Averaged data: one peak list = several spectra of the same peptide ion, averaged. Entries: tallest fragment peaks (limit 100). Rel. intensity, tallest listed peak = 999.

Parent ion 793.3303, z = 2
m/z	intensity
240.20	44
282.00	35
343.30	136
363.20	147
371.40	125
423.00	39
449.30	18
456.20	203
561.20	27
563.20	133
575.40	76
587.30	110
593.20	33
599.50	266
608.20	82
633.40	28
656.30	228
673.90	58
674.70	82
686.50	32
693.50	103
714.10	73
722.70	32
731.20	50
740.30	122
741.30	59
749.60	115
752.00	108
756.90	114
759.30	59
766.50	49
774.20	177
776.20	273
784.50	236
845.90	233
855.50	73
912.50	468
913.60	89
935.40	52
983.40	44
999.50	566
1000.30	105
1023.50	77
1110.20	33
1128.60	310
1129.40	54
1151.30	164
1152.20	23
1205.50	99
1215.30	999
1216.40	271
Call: AEGISESGDM[Oxidation]TESEK - 99%
Mods: oxidation on M10
Elemental formula: C61H100N16O31S
Intensity explained: 67%
Bonds covered: 9 of 14
Species: Schizosaccharomyces pombe
Order taken from the database: A1-E2, G3-I4, T11-E12, S13-K15
What each peak is:
- 363.20: y3
- 593.20: y5
- 740.30: y6
- 855.50: y7
- 912.50: y8
- 999.50: y9
- 1128.60: y10
- 1215.30: y11
- 608.20: y11(2+)
- 693.50: y13(2+)
- 371.40: b4
- 587.30: b6
- 731.20: b8
- 575.40: y5-H2O
- 599.50: y11-H2O(2+)
- 240.20: b3-H2O
- 656.30: b7-H2O
- 1205.50: b12-H2O
- 343.30: a4
- 784.50: parent-H2O(2+)
- 741.30: y6 13C
- 913.60: y8 13C
- 1129.40: y10 13C
- 1216.40: y11 13C

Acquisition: The sample comes from Schizosaccharomyces pombe. The spectra were recorded with CID fragmentation. The fragment scans are low resolution (about ±0.5 m/z).